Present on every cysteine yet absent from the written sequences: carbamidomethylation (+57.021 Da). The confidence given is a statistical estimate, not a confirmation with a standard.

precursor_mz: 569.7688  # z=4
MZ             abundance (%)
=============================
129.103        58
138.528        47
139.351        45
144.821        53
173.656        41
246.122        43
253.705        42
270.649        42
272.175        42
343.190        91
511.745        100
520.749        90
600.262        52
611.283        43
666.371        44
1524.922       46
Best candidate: no reliable match
Precursor neutral mass: 2275.046 Da

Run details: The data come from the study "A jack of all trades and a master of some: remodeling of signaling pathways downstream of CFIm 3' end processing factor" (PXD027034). Species of origin: Homo sapiens. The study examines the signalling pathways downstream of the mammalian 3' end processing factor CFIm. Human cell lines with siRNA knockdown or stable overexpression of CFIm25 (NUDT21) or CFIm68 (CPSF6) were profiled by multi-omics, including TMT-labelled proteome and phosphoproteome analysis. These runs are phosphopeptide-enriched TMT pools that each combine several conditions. The sample: material: cultured cells (cell line). The peptides were measured on Q Exactive HF.